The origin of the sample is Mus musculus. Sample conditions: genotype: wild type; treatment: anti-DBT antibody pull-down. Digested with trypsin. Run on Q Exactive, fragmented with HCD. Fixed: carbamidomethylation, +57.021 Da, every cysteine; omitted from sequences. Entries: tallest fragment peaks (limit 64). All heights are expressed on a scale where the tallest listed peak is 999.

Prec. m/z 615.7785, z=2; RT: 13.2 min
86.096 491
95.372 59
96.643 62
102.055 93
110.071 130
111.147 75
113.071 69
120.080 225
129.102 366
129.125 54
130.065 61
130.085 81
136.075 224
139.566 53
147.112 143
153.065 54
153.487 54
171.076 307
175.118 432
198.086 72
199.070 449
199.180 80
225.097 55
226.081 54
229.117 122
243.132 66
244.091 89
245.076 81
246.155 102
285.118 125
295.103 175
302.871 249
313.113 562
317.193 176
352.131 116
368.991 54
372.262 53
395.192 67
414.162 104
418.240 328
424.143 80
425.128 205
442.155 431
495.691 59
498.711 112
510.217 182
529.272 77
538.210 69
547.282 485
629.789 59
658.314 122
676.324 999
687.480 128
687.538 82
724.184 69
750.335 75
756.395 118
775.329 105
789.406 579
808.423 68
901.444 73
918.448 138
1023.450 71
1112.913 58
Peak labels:
y6: 676.324
y7: 789.406
b3: 313.113
imm. L/I: 86.096
y5: 547.282
b2: 199.070
y1: 175.118
b4: 442.155
y4: 418.240
a2: 171.076
b4-NH3: 425.128
y3: 317.193
b3-H2O: 295.103
y8: 918.448
a3: 285.118
y6-H2O: 658.314
a4: 414.162
y2: 246.155
imm. E: 102.055
int. NE: 244.091
b4-H2O: 424.143
y5-H2O: 529.272
b5-NH3: 538.210
int. EL: 243.132
int. NE-H2O: 226.081
Best candidate: [+26.0157]-DGNELEETAAR, probability 0.80